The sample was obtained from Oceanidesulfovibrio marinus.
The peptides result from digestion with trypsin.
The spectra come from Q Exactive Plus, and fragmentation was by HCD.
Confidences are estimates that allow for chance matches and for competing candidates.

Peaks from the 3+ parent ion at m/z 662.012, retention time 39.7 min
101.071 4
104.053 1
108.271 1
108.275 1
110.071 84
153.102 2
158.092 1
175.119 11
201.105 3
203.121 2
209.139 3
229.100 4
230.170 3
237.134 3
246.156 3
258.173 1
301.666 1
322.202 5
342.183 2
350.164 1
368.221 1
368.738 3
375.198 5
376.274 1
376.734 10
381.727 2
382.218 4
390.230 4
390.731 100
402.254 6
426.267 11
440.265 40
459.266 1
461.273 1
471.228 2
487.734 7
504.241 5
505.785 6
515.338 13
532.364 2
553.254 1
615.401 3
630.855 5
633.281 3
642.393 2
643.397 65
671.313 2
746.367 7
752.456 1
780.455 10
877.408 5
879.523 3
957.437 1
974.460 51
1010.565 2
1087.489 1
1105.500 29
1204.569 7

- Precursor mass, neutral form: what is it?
  The value is 1983.014 Da, the product of (m/z − 1.00728) and 3.

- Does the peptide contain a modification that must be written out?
  Yes, report a TMT 6/10/11-plex tag on the N-terminus.

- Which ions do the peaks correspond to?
  y1: 175.12
y3: 375.20
y4: 504.24
y5: 633.28
y6: 746.37
y7: 877.41
y8: 974.46
y8++: 487.73
y9: 1105.50
y9++: 553.25
y10: 1204.57
y11++: 671.31
b2: 402.25
b3: 515.34
b4: 643.40
b5: 780.46
b5++: 390.73
b6: 879.52
b6++: 440.27
b7: 1010.57
b7++: 505.79
y1-NH3: 158.09
y8-NH3: 957.44
y9-H2O: 1087.49
b5-H2O++: 381.73
b5-NH3++: 382.22
a4: 615.40
a5: 752.46
int MP-CO: 201.11
int HV-CO: 209.14
int MP: 229.10
int HV: 237.13
int PML: 342.18
int PMLE: 471.23
immonium Q: 101.07
immonium M: 104.05
immonium H: 110.07
tag ion: 230.17

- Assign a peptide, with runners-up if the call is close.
  [TMT6plex]-TAIQHVMPMLEEAER
Assignment confidence: very high, 99%